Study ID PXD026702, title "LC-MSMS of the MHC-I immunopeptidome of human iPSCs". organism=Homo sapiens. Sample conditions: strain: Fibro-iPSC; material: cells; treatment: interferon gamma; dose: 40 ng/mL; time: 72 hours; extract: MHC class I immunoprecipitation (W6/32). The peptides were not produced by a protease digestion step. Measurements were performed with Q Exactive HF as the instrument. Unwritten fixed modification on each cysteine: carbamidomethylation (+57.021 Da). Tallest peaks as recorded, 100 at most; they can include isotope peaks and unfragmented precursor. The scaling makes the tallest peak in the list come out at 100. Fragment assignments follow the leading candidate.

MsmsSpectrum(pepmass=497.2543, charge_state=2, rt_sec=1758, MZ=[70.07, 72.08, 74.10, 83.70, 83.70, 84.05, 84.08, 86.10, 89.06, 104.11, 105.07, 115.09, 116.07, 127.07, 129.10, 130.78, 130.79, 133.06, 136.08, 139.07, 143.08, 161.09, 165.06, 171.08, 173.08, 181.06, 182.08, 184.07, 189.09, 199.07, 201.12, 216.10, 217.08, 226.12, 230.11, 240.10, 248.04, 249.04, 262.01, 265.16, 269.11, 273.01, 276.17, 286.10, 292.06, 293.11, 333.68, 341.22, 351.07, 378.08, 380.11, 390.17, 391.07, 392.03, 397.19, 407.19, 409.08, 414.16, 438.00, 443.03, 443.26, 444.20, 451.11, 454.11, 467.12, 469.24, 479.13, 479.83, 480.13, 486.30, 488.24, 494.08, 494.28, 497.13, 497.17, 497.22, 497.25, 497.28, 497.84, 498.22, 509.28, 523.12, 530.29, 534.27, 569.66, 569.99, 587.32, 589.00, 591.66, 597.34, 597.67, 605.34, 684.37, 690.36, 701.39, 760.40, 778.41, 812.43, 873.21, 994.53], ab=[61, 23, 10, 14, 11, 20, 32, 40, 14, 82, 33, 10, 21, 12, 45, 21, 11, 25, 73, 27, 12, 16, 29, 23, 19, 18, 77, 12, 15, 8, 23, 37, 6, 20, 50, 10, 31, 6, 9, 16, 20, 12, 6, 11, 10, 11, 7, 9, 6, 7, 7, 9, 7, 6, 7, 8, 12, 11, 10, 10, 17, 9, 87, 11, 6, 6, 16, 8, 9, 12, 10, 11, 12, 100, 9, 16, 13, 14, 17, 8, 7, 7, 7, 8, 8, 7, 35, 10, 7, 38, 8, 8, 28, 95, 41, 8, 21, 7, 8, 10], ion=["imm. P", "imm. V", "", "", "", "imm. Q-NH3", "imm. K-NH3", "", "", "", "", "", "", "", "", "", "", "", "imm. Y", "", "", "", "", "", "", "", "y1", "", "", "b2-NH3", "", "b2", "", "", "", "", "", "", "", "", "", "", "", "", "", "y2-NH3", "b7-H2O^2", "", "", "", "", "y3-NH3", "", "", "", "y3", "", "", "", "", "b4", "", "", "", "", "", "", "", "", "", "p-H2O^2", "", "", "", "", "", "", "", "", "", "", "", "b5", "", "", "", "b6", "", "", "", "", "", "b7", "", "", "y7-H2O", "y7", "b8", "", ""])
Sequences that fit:
* SQKVSGPQY, probability 0.99
PTMs: none
Error: +1.3 ppm
Intensity explained: 25%
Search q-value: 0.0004
Species: Homo sapiens
Precursor neutral mass: 992.494 Da